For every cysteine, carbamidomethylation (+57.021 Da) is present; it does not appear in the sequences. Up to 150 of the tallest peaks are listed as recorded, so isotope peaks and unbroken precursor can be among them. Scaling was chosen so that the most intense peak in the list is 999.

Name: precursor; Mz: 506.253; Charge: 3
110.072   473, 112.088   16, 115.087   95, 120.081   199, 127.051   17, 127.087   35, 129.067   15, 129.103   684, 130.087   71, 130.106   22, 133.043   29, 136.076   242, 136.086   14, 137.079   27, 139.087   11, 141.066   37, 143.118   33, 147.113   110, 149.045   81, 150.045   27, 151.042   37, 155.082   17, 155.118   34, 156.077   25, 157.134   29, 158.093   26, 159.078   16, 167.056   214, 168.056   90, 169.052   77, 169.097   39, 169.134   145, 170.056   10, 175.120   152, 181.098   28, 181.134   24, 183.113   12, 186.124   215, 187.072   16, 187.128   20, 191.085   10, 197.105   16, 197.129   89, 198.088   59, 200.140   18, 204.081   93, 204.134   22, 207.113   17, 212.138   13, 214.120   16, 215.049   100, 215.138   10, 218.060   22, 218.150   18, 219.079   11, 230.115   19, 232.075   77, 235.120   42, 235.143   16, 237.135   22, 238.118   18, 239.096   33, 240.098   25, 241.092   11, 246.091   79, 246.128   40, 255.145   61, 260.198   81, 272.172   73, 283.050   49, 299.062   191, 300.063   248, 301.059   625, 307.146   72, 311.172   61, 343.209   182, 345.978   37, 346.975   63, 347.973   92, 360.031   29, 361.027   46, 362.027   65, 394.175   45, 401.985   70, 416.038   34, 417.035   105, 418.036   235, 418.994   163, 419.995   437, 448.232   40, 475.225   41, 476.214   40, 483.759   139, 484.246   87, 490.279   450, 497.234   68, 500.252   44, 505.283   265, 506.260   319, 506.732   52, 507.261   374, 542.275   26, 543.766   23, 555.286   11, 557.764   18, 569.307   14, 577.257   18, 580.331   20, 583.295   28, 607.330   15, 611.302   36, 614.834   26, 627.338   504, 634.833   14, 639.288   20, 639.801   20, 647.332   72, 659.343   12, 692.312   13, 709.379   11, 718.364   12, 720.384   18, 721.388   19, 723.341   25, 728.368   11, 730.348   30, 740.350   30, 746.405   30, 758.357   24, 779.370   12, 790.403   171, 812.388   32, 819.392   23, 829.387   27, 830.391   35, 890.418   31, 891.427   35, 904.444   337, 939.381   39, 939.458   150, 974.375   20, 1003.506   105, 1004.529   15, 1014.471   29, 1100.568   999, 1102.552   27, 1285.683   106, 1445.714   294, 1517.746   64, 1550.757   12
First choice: ACGKPVNYHFAPR
Reliability: 0.99
Bond coverage: 12 of 12 | Neutral mass: 1515.737 Da
Interpreted peaks: 110.072 immonium H, 112.088 immonium R-NH3, 120.081 immonium F, 133.043 immonium C(cam), 136.076 immonium Y, 137.079 immonium Y isotope, 158.093 y1-NH3, 169.097 int AP, 169.134 int PV-CO, 175.120 y1, 186.124 int GK, 187.128 int GK isotope, 197.129 int PV, 204.081 a2, 214.120 int VN, 218.060 int CG, 232.075 b2, 255.145 y2-NH3, 272.172 y2, 311.172 int PVN, 343.209 y3, 490.279 y4, 500.252 p-H2O 3+, 542.275 y9-NH3 2+, 614.834 y10 2+, 627.338 y5, 634.833 y11-NH3 2+, 790.403 y6, 890.418 b8, 904.444 y7, 1003.506 y8, 1100.568 y9, 1285.683 y11, 1445.714 y12

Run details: The material is from Enterobacter cloacae. The digesting enzyme was trypsin. Run on Q Exactive Plus. Processing: isotope clusters collapsed and converted to charge 1; other peaks left as measured.